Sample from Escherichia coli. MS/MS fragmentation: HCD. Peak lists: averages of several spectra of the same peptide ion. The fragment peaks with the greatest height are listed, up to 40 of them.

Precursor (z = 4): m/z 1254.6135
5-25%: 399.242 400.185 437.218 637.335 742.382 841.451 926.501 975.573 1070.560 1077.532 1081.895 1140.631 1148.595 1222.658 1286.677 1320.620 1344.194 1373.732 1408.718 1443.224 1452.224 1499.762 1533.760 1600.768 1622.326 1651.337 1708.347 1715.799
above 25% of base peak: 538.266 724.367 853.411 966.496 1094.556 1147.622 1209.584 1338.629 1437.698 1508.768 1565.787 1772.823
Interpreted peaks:
m/z 437.218: y3
m/z 538.266: y4
m/z 637.335: y5
m/z 724.367: y6
m/z 853.411: y7
m/z 966.496: y8
m/z 1094.556: y9
m/z 1209.584: y10
m/z 1338.629: y11
m/z 1437.698: y12
m/z 1600.768: y13
m/z 1715.799: y14
m/z 1772.823: y15
m/z 399.242: b3
m/z 742.382: b6
m/z 841.451: b7
m/z 1070.560: b9
m/z 1140.631: b20++
m/z 1286.677: b22++
m/z 1344.194: b23++
m/z 1408.718: b24++
m/z 1452.224: b25++
m/z 1508.768: b26++
m/z 1565.787: b27++
m/z 1622.326: b28++
m/z 1081.895: b28+++
m/z 1708.347: b30++
m/z 1077.532: y9-NH3
m/z 1320.620: y11-H2O
m/z 1443.224: b25-H2O++
m/z 1499.762: b26-H2O++
m/z 400.185: int. NLGD
ID: WLVVDEVTQPTKEITLEAARYEDESLNLGDYVEDQIESVTFDR
Match confidence: confident
Elemental formula: C221H340N54O79
Calculated monoisotopic mass: 5014.4248 Da
Bond coverage: 24 of 42
Taxon: Escherichia coli